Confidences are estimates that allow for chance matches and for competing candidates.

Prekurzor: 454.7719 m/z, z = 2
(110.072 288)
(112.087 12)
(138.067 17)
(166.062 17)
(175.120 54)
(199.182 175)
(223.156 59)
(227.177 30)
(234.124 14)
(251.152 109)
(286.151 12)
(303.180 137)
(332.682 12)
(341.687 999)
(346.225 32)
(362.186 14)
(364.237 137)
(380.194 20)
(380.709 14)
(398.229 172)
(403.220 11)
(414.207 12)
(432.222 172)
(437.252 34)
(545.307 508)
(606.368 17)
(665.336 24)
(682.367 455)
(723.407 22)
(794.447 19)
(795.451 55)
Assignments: 175.120 = y1; 303.180 = y2; 432.222 = y3; 545.307 = y4; 682.367 = y5; 341.687 = y5(2+); 795.451 = y6; 398.229 = y6(2+); 227.177 = b2; 364.237 = b3; 606.368 = b5; 286.151 = y2-NH3; 414.207 = y3-H2O; 665.336 = y5-NH3; 332.682 = y5-H2O(2+); 346.225 = b3-H2O; 199.182 = a2; 223.156 = internal LH-CO; 251.152 = internal LH; 362.186 = internal HLE-H2O; 380.194 = internal HLE; 110.072 = H immonium; 112.087 = R-NH3 immonium
Proposed peptide: LLHLEQR, confident
Mods: none | Chemical formula: C40H69N13O11 | Theoretical neutral mass: 907.5240 Da | Explained intensity: 96% | Backbone bonds with an ion: 6 of 6 | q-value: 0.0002 | Precursor neutral mass: 907.529 Da

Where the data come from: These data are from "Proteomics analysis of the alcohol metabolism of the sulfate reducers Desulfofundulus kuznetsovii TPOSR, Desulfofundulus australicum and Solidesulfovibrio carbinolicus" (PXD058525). Experimental condition: material: cells; genotype: wild type; treatment: electron donor: ethanol; dose: 20 mM; medium: sulfate basal medium with cobalt and vitamin B12; time: mid-exponential phase. Digestion of the proteins employed trypsin. Instrument and fragmentation method: Orbitrap Exploris 480, HCD.